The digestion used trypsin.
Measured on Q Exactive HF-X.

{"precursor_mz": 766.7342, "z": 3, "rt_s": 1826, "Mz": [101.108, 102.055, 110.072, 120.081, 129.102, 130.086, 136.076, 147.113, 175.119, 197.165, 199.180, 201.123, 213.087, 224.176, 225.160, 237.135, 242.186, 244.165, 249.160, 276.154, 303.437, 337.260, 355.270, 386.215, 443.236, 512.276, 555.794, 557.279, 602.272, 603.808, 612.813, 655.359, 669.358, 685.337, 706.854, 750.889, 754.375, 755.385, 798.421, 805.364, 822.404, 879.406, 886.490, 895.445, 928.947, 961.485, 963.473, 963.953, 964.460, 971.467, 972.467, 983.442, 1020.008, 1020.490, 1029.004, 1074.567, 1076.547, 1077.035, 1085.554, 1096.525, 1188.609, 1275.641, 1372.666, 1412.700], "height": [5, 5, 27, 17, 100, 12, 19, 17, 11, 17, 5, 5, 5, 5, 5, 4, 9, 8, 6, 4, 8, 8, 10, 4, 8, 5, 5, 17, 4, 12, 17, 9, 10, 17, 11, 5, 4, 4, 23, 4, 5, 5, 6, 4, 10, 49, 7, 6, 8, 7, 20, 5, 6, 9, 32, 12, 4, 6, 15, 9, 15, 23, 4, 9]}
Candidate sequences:
  KLISVDTEHSNIYLQNGPNR, probability 99%
Chemical formula: C99H160N30O33
Backbone bonds with an ion: 16 of 19
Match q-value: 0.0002
Precursor neutral mass: 2297.181 Da
Peak identities:
961.485  y8
1029.004  y18²⁺
110.072  immonium H
798.421  y7
1275.641  y11
972.467  y17²⁺
136.076  immonium Y
685.337  y6
557.279  y5
612.813  b11²⁺
1188.609  y10
1085.554  y19²⁺
603.808  b11-H2O²⁺
1074.567  y9
706.854  y12²⁺
175.119  y1
355.270  b3
928.947  y16²⁺
669.358  b12²⁺
1020.490  y18-NH3²⁺
242.186  b2
1412.700  y12
964.460  y17-NH3²⁺ M+1
337.260  b3-H2O
443.236  y4
963.953  y17-NH3²⁺
1020.008  y18-H2O²⁺
886.490  b8
1077.035  y19-NH3²⁺
555.794  b10²⁺
101.108  a1
201.123  IS internal
225.160  b2-NH3
512.276  b9²⁺
224.176  b2-H2O
102.055  immonium E
879.406  y15²⁺
750.889  b13²⁺
1076.547  y19-H2O²⁺
386.215  y3